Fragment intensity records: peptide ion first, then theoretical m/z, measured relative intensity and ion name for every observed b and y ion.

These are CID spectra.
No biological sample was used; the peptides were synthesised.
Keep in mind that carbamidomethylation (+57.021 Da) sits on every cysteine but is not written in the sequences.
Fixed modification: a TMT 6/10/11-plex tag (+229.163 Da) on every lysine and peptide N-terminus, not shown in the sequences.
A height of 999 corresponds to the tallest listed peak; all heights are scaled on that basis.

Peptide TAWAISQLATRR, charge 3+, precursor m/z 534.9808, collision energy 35
175.119 157 y1
216.638 43 y3++
308.698 29 y5++
331.220 43 y2
372.727 57 y6++
402.255 86 b2
416.243 214 y7++
432.268 86 y3
472.785 57 y8++
503.305 214 y4
508.304 128 y9++
588.334 143 b3
601.344 43 y10++
616.389 86 y5
636.862 157 y11++
659.371 999 b4
714.912 999 b11++
744.448 43 y6
772.456 357 b5
831.480 57 y7
859.488 71 b6
987.546 100 b7
1171.667 29 b9
1272.717 29 y11

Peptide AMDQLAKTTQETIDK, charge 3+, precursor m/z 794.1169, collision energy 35
301.207 50 b1
376.276 500 y1
432.248 50 b2
491.303 120 y2
547.275 490 b3
604.387 80 y3
608.860 200 b7++
659.384 160 b8++
675.333 100 b4
705.434 190 y4
709.908 140 b9++
761.448 210 y9++
773.937 230 b10++
796.967 10 y10++
834.477 80 y5
838.458 290 b11++
853.509 70 y11++
859.455 70 b6
888.982 190 b12++
917.538 639 y12++
945.524 210 b13++
962.536 80 y6
975.051 110 y13++
1003.037 999 b14++
1040.572 140 y14++
1063.583 80 y7
1164.631 110 y8
1216.712 10 b7

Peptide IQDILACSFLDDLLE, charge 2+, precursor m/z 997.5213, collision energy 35
343.254 43 b1
471.313 65 b2
489.255 22 y4
586.340 43 b3
604.282 87 y5
699.424 478 b4
717.367 174 y6
812.508 652 b5
864.435 999 y7
883.545 521 b6
951.467 348 y8
1043.576 326 b7
1111.498 239 y9
1130.608 239 b8
1182.535 348 y10
1277.676 130 b9
1295.619 196 y11
1390.760 152 b10
1408.703 65 y12
1505.787 152 b11
1620.814 65 b12
1651.788 43 y14
1733.898 87 b13

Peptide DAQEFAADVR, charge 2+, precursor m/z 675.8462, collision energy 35
274.187 509 y2
345.197 40 b1
416.234 20 b2
544.293 50 b3
807.400 10 y7
820.404 40 b5
891.441 40 b6
935.458 10 y8
962.478 40 b7
1006.495 50 y9
1077.505 999 b8
1176.573 20 b9

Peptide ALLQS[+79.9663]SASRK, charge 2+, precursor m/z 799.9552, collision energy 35
301.207 220 b1
376.276 440 y1
414.291 260 b2
527.375 330 b3
532.377 110 y2
593.313 599 y8++
612.321 140 b9++
619.409 190 y3
649.855 160 y9++
655.434 460 b4
690.446 260 y4
777.478 999 y5
822.432 20 b5
944.476 140 y6
980.502 70 b7
1067.534 20 b8
1072.535 50 y7
1185.619 100 y8
1223.635 180 b9
1298.703 70 y9

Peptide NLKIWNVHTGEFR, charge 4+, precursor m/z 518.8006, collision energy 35
175.119 30 y1
305.153 30 y5++
322.187 500 y2
344.213 10 b1
373.683 150 y6++
382.521 10 y9+++
407.781 140 b3++
420.216 10 y10+++
423.217 40 y7++
457.297 20 b2
464.323 380 b4++
480.238 60 y8++
488.634 210 b8+++
508.251 270 y4
522.317 10 b9+++
541.324 30 b10+++
557.363 150 b5++
573.278 50 y9++
576.996 30 y12+++
584.338 869 b11+++
609.299 460 y5
614.384 889 b6++
629.820 20 y10++
633.361 170 b12+++
663.919 999 b7++
732.448 30 b8++
746.358 130 y6
808.449 20 y11++
845.426 10 y7
959.469 10 y8

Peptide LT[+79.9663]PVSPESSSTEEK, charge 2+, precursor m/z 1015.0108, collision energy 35
343.254 30 b1
376.276 50 y1
505.318 40 y2
524.268 130 b2
634.361 20 y3
720.389 70 b4
735.409 20 y4
807.422 20 b5
822.441 30 y5
843.887 10 y13++
904.474 20 b6
909.473 30 y6
996.505 250 y7
1033.517 30 b7
1125.547 20 y8
1222.600 300 y9
1309.632 150 y10
1408.700 10 y11
1505.753 999 y12
1524.703 10 b12
1653.746 20 b13